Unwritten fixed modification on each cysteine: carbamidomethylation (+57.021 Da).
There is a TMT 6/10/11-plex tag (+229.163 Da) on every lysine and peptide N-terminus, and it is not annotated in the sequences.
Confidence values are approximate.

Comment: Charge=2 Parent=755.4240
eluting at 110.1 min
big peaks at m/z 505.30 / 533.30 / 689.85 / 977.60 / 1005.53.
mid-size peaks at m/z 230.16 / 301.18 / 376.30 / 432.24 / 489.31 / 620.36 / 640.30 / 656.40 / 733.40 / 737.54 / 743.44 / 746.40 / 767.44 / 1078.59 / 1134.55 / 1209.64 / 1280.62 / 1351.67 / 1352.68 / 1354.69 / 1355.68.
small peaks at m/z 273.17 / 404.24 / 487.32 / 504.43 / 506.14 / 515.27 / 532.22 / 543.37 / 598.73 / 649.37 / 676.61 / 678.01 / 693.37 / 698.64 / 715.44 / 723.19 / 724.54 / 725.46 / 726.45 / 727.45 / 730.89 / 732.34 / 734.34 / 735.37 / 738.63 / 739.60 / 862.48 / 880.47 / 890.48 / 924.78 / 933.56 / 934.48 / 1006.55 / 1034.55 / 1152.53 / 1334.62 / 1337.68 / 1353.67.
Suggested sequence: AMTPIFDEK
ID confidence: confident, 99%
Competing matches: none found
Formula: C63[13C]8H114N12[15N]2O19S
Theoretical neutral mass: 1508.8314 Da
Precursor mass error: +1.3 ppm
Matched intensity: 64%
Protein: Small subunit processome component 20 homolog (UTP20, O75691)
Organism: Homo sapiens
Precursor neutral mass: 1508.833 Da
Ion assignments: {"y1": 376.30, "y3": 620.36, "y4": 767.44, "y5": 880.47, "y6": 977.60, "y6²⁺": 489.31, "y7": 1078.59, "y8": 1209.64, "b1": 301.18, "b2": 432.24, "b3": 533.30, "b5": 743.44, "b6": 890.48, "b7": 1005.53, "b8": 1134.55, "y2-H2O": 487.32, "b3-H2O": 515.27, "b5-NH3": 726.45, "a1": 273.17, "a2": 404.24, "a5": 715.44, "y2 or a3": 505.30, "prec-H2O²⁺": 746.40, "b7 isotope": 1006.55}

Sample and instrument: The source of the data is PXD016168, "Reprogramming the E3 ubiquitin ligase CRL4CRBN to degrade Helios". Sample origin: Homo sapiens. Digested with trypsin. The mass spectrometer used was Orbitrap Fusion Lumos, with CID as the fragmentation method. Fragments were measured at unit resolution, so match them within 0.5 m/z.